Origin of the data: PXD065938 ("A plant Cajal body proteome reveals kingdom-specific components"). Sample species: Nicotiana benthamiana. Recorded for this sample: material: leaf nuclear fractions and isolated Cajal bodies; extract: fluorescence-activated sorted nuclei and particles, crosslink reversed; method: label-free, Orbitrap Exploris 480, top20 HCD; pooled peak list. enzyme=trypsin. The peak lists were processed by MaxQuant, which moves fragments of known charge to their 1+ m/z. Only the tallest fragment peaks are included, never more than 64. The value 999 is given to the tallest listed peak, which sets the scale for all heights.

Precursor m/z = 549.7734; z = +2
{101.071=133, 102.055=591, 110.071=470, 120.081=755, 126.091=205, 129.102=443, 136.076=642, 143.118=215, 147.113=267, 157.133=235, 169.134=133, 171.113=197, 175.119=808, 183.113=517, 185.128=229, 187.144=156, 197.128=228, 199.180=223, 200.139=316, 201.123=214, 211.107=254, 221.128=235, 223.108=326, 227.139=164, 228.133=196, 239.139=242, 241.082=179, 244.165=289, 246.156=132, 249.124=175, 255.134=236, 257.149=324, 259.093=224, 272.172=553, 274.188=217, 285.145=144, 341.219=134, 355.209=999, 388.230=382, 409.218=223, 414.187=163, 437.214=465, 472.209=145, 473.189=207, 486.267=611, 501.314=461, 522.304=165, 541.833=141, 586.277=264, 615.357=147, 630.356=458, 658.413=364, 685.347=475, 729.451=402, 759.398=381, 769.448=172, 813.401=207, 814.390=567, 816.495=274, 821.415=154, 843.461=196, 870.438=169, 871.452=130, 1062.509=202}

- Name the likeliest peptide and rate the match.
  [Gln->pyro-Glu]-QVEEELNVR - almost certain

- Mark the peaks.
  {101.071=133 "Q immonium", 102.055=591 "E immonium", 110.071=470 "?", 120.081=755 "?", 126.091=205 "?", 129.102=443 "?", 136.076=642 "?", 143.118=215 "?", 147.113=267 "?", 157.133=235 "?", 169.134=133 "?", 171.113=197 "?", 175.119=808 "y(1)", 183.113=517 "a(2)", 185.128=229 "?", 187.144=156 "?", 197.128=228 "?", 199.180=223 "?", 200.139=316 "?", 201.123=214 "?", 211.107=254 "b(2)", 221.128=235 "?", 223.108=326 "?", 227.139=164 "?", 228.133=196 "?", 239.139=242 "?", 241.082=179 "?", 244.165=289 "?", 246.156=132 "?", 249.124=175 "?", 255.134=236 "?", 257.149=324 "?", 259.093=224 "?", 272.172=553 "?", 274.188=217 "y(2)", 285.145=144 "?", 341.219=134 "?", 355.209=999 "?", 388.230=382 "y(3)", 409.218=223 "?", 414.187=163 "?", 437.214=465 "?", 472.209=145 "?", 473.189=207 "?", 486.267=611 "?", 501.314=461 "y(4)", 522.304=165 "?", 541.833=141 "?", 586.277=264 "?", 615.357=147 "?", 630.356=458 "y(5)", 658.413=364 "?", 685.347=475 "?", 729.451=402 "?", 759.398=381 "y(6)", 769.448=172 "?", 813.401=207 "?", 814.390=567 "?", 816.495=274 "?", 821.415=154 "?", 843.461=196 "?", 870.438=169 "y(7)-18", 871.452=130 "?", 1062.509=202 "?"}

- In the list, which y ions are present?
  y1, y2, y3, y4, y5 and y6.

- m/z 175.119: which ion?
  You are looking at y(1) at m/z 175.119, which corresponds to the last residue (R), charge 1+.

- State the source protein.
  WPP domain-interacting tail-anchored protein 1 isoform X1 (LOC104244857, A0A1U7Y3F6, Nicotiana sylvestris), residues 252 to 260; number of other genes with the same peptide: 2.

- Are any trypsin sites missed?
  None.